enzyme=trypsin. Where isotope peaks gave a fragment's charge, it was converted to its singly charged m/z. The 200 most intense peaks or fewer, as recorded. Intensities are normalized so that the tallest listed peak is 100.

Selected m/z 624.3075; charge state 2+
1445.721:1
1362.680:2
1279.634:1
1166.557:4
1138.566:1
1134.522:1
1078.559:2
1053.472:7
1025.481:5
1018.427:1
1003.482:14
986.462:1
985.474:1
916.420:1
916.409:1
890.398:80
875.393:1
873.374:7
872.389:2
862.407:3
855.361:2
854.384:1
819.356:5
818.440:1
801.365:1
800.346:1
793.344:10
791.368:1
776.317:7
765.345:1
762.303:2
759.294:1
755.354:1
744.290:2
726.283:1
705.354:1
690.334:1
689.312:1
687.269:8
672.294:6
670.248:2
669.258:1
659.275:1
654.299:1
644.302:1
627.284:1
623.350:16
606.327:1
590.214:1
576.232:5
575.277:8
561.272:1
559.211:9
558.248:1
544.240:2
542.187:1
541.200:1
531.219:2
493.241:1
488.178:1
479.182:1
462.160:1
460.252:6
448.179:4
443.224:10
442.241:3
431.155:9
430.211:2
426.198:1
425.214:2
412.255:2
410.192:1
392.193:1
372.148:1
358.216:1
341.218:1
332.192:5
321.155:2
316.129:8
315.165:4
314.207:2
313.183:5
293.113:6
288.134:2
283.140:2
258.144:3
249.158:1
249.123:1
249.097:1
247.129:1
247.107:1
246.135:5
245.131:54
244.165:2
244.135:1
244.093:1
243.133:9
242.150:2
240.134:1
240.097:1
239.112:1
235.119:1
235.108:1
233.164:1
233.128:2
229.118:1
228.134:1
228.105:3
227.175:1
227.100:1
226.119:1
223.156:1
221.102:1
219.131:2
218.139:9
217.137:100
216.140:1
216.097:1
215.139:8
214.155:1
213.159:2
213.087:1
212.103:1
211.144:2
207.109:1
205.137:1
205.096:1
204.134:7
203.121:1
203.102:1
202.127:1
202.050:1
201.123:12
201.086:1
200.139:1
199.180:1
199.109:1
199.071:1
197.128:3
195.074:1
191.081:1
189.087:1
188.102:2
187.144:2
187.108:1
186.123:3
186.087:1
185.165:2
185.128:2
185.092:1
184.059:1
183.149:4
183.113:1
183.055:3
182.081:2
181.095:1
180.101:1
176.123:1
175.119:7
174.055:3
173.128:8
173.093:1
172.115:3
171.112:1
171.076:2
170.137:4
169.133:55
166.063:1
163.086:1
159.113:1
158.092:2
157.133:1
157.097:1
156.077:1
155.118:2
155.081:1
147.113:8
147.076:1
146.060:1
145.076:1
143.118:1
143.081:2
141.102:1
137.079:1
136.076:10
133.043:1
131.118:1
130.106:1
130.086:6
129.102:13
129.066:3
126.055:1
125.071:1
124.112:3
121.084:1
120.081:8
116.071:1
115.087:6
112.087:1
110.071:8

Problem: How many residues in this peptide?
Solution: A total of 10 residues.

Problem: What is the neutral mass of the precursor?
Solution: 1246.600 Da, the result of (m/z minus 1.00728) times 2.

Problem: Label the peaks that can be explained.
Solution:
- 217.137: a2
- 890.398: y7
- 245.131: b2
- 1003.482: y8
- 129.102: y1-H2O
- 793.344: y6
- 443.224: y4-NH3
- 559.211: PW(diox)DQ internal
- 218.139: a2 iso1
- 431.155: PW(diox)D internal
- 687.269: PW(diox)DQQ internal
- 147.113: y1
- 316.129: PW(diox) internal
- 575.277: y5
- 873.374: y7-NH3
- 776.317: y6-NH3
- 204.134: y2
- 130.086: y1-NH3
- 460.252: y4
- 246.135: b2 iso1
- 332.192: y3
- 315.165: y3-NH3
- 183.149: LP-CO internal
- 442.241: y4-H2O
- 186.123: y2-H2O
- 288.134: PW(diox)-CO internal
- 872.389: y7-H2O
- 211.144: LP internal
- 158.092: QG-CO internal
- 544.240: LPW(diox)D internal
- 744.290: PW(diox)DQQG internal
- 558.248: y5-NH3
- 216.097: DQ-CO internal
- 244.093: DQ internal
- 1134.522: y9
- 462.160: W(diox)DQ internal
- 372.148: DQQ internal
- 358.216: b3
- 186.087: QG internal
- 986.462: y8-NH3
- 187.108: y2-NH3
- 985.474: y8-H2O
- 130.106: y1-H2O iso1
- 205.137: y2 iso1
- 916.420: b7
- 493.241: y8-H2O²⁺

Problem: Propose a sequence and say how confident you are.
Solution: IMLPW(diox)DQQGK, 0.90

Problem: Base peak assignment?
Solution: It is a2 at m/z 217.137: the first 2 residues (IM), charge 1+, minus CO.